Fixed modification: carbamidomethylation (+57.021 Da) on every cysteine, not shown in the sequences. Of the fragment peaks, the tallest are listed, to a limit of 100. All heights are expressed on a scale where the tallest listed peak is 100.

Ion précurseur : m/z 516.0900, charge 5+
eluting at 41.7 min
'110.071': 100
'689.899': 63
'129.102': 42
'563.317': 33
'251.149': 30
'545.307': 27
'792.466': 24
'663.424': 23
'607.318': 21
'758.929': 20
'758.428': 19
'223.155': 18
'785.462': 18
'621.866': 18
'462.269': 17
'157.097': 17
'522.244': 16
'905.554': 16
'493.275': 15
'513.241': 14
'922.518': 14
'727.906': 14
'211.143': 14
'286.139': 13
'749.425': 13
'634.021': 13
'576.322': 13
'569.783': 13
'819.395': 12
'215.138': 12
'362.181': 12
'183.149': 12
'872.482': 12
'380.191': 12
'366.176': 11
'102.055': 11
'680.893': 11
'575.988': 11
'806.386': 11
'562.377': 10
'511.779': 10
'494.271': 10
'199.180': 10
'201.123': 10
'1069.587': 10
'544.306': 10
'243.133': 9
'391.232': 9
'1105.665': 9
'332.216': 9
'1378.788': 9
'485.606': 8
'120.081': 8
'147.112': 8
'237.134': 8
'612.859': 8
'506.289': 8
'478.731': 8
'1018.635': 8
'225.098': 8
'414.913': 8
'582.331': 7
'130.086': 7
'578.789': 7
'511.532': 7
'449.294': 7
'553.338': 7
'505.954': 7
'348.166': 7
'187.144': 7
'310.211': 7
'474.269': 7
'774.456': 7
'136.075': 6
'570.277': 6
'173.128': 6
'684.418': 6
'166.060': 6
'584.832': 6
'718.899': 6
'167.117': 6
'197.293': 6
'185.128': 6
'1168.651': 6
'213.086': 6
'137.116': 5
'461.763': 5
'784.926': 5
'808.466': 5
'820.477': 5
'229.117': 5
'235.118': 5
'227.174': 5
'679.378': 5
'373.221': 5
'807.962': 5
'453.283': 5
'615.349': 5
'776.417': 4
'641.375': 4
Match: KYVATLGVEVHPLVFHTNRGPIK selected as M+1
Probability: 90%
Runners-up: none found
Mods: none | Monoisotopic mass: 2574.4435 Da | Intensity explained: 48% | Bonds covered: 15 of 22 | Species: Homo sapiens | Observed mass: 2575.414 Da (M+1 peak) | Stretches of unproven order: K1-V3, G7-V8, N18-I22
Interpreted peaks:
| m/z | ion |
|---|---|
| 102.055 | imm. E |
| 110.071 | imm. H |
| 120.081 | imm. F |
| 129.102 | y1-H2O+ |
| 130.086 | y1-NH3+ |
| 136.075 | imm. Y |
| 147.112 | y1+ |
| 286.139 | internal GVE |
| 310.211 | internal PLV |
| 348.166 | internal EVH-H2O |
| 366.176 | internal EVH |
| 373.221 | b3-H2O+ |
| 391.232 | b3+ |
| 461.763 | y8++ |
| 462.269 | b4+ |
| 505.954 | y13+++ |
| 506.289 | y13+++ 13C |
| 545.307 | b5-H2O+ |
| 553.338 | y5-NH3+ |
| 563.317 | b5+ |
| 576.322 | y10-NH3++ |
| 584.832 | y10++ |
| 634.021 | y17+++ |
| 641.375 | y11++ |
| 680.893 | y12-H2O++ |
| 684.418 | y6+ |
| 689.899 | y12++ |
| 749.425 | y13-H2O++ |
| 758.428 | y13++ |
| 758.929 | y13++ 13C |
| 785.462 | y7+ |
| 807.962 | y14++ |
| 808.466 | y14++ 13C |
| 872.482 | y15++ |
| 922.518 | y8+ |
| 1069.587 | y9+ |
| 1168.651 | y10+ |
| 1378.788 | y12+ |

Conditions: Sample source (organism): Homo sapiens. Protease for the digest: trypsin. Fragmentation type: HCD.